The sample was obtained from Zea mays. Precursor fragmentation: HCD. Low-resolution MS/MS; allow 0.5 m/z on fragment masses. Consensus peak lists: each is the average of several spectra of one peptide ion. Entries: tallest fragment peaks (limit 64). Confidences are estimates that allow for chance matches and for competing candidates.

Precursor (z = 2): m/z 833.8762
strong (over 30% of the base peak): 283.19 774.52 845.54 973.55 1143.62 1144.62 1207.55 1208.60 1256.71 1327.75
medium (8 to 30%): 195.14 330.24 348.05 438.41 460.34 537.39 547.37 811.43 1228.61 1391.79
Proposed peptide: M[Oxidation]QALSM[Oxidation]QAYDVYSK (90%)
Modified residues: oxidation on M1 and oxidation on M6
Formula: C71H111N17O25S2
Monoisotopic mass: 1665.7378 Da
Explained intensity: 55%
Bond coverage: 6 of 13
Order taken from the database: M1-Q2, A3-L4, Y9-K14
Annotated peaks: 1143.62 (a(10)), 774.52 (y(6)), 1207.55 (y(10)), 845.54 (y(7)), 1208.60 (y(10) M+1), 973.55 (y(8)), 460.34 (b(4)), 1391.79 (y(12)), 547.37 (b(5)), 330.24 (b(3)-NH3)